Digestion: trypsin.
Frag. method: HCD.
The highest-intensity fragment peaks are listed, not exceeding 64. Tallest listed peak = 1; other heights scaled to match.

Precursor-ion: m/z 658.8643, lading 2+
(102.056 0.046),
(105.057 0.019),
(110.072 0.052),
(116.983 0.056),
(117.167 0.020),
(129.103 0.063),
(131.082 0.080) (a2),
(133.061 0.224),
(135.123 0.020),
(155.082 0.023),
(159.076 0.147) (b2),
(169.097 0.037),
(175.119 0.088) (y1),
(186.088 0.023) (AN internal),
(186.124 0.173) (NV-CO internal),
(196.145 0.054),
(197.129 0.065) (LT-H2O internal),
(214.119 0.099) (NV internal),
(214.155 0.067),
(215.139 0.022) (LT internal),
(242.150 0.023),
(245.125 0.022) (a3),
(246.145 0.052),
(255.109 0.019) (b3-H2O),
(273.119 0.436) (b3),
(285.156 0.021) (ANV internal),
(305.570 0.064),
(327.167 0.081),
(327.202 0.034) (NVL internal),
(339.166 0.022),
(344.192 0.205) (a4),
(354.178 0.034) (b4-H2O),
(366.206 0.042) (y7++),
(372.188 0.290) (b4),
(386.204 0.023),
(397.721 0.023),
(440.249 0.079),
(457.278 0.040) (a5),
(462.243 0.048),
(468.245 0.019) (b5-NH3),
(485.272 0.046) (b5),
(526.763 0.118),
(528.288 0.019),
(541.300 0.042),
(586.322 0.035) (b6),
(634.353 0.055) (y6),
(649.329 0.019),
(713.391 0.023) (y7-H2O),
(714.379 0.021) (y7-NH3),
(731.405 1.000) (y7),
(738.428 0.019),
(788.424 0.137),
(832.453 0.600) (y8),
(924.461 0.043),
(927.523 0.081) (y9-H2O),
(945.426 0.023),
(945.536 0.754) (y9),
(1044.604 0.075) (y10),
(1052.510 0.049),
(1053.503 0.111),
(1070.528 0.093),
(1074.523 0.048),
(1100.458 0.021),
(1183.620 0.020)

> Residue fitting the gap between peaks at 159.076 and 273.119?
The interval measures 114.043 and matches asparagine (N), residue mass 114.043.

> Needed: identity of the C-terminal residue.
R = arginine.

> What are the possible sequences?
SANVLTPSATVTR (99%)

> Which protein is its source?
Titin (Ttn, A2ASS6), residues 20136 to 20148.